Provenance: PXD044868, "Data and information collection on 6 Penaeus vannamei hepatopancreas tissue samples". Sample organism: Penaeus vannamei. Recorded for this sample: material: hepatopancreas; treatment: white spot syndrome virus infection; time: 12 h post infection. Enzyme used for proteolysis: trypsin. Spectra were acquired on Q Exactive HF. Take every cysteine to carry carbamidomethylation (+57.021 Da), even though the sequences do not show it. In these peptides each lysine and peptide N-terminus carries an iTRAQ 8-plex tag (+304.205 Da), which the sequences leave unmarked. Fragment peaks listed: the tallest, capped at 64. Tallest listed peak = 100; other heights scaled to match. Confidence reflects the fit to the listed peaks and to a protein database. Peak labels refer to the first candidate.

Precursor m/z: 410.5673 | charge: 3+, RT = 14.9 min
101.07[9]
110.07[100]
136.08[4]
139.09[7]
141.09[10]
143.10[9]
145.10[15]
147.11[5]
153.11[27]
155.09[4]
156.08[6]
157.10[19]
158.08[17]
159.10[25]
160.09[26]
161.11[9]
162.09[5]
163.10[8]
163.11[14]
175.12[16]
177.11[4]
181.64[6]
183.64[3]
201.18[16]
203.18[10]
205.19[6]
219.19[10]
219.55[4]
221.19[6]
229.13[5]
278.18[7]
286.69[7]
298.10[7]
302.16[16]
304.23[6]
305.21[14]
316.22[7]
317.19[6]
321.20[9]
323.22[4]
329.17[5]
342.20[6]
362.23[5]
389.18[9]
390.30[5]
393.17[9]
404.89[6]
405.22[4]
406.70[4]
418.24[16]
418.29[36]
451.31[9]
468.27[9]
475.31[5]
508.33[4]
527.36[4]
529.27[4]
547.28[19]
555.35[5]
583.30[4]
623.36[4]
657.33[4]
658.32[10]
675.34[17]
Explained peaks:
175.12,y1 +R
317.19,y3 +AA
418.24,y4 +T
547.28,y5 +E
675.34,y6 +Q
406.70,y7 2+ +H
418.29,b1 +L
555.35,b2 +H
278.18,b2 2+
342.20,b3 2+ +Q
229.13,y2-NH3
529.27,y5-H2O
657.33,y6-H2O
658.32,y6-NH3
329.17,y6-H2O 2+
390.30,a1
527.36,a2
404.89,precursor-NH3 3+
101.07,Imm-Q
110.07,Imm-H
305.21,tag ion
Putative peptide: LHQETAAR
Estimated confidence: confident
Modified residues: only the fixed ones
Formula: C45[13C]7H88N17[15N]O16
Theoretical neutral mass: 1228.6831 Da
Bonds covered: 6 of 7
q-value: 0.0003
Organism: Penaeus vannamei
Observed mass: 1228.680 Da